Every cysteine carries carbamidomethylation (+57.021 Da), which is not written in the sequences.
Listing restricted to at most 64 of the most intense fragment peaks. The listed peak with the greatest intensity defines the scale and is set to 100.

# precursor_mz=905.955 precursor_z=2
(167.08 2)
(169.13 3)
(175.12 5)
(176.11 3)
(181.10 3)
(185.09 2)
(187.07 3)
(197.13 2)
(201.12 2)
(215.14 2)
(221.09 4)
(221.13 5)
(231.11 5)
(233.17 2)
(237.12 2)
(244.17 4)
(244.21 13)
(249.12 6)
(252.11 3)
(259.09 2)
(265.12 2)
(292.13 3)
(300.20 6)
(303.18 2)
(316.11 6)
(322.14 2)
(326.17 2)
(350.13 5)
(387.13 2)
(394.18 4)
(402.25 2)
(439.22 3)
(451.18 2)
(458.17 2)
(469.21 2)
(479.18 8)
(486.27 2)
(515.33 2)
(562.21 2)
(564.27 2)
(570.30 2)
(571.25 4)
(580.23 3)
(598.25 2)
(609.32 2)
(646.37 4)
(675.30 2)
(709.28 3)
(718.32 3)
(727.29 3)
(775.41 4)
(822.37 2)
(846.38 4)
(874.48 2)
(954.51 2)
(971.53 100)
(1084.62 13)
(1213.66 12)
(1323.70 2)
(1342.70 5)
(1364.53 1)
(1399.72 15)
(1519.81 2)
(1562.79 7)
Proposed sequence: FTYGEEIPVEMLVQR (very strong, 99%)
Explained intensity: 77%
Measured neutral mass: 1809.895 Da
Residues whose order the peaks leave open: F1-T2
Peak labels:
169.13,internal PV-CO
175.12,y1
187.07,internal GE
197.13,internal PV
221.09,internal YG
221.13,a2
231.11,b2-H2O
237.12,internal TY-CO
249.12,b2
259.09,internal EE
265.12,internal TY
303.18,y2
316.11,internal GEE
322.14,internal TYG
326.17,internal PVE
350.13,internal YGE
394.18,b3-H2O
402.25,y3
451.18,internal TYGE
469.21,b4
479.18,internal YGEE
486.27,y8++
515.33,y4
570.30,internal PVEML
598.25,b5
646.37,y5
709.28,b6-H2O
727.29,b6
775.41,y6
822.37,b7-H2O
874.48,y7
954.51,y8-NH3
971.53,y8
1084.62,y9
1213.66,y10
1342.70,y11
1399.72,y12
1562.79,y13

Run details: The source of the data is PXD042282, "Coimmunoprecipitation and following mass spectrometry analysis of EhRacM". The sample was sourced from Entamoeba histolytica HM-1:IMSS. The sample: strain: HM-1:IMSS; material: trophozoites; genotype: empty vector (pEhEx-HA mock); treatment: DSP crosslinking; medium: BIS medium; extract: anti-HA co-immunoprecipitation eluate. Peptides were produced with trypsin as the protease. The experiment used Orbitrap Fusion Lumos as its mass spectrometer.